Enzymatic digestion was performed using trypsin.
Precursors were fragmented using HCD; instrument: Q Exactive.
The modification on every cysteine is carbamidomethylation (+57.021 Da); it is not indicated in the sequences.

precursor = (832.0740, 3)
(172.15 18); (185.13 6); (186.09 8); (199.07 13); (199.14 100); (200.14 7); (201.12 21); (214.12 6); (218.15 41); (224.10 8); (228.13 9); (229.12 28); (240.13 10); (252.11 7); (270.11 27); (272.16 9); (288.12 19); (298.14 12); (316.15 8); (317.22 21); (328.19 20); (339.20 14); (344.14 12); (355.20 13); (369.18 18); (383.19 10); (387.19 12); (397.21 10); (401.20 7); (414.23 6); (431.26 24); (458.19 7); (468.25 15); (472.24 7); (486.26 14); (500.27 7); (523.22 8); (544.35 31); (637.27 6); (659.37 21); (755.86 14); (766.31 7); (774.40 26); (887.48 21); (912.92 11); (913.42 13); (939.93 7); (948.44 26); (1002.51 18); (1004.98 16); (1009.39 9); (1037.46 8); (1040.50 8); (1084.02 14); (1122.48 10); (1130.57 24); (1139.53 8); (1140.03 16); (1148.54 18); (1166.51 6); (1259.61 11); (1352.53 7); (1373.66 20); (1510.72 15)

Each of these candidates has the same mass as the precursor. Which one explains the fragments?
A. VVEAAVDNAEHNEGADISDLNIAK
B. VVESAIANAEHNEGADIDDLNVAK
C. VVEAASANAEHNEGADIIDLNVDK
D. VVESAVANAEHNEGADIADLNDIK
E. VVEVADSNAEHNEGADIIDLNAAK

Choice B, VVESAIANAEHNEGADIDDLNVAK. b and y ions matched: 5 for A, 22 for B, 4 for C, 7 for D and 5 for E.

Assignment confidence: 99%
Peak annotations: 199.14: b2, 218.15: y2, 544.35: y5, 229.12: int VE, 270.11: int ESA-H2O, 948.44: y18^2, 774.40: y7, 431.26: y4, 1130.57: y11, 659.37: y6, 317.22: y3, 201.12: y2-NH3, 887.48: y8, 328.19: b3, 1373.66: y13, 288.12: int ESA, 1148.54: y22^2, 1002.51: y9, 1004.98: y19^2, 1140.03: y22-NH3^2, 1510.72: y14, 468.25: b5-H2O, 1084.02: y21^2, 755.86: y14^2, 486.26: b5, 913.42: y17^2 13C, 387.19: int VESA, 344.14: int DID, 298.14: int VES-H2O, 1259.61: y12, 912.92: y17^2, 397.21: b4-H2O, 272.16: int SAI, 228.13: int LN, 316.15: int VES, 1139.53: y22-H2O^2, 186.09: int AN, 1040.50: y20^2, 401.20: int ESAI, 458.19: int DDLN, 200.14: y2-H2O, 939.93: y18-NH3^2, 252.11: int HN, 214.12: int NV, 414.23: y4-NH3, 185.13: int AI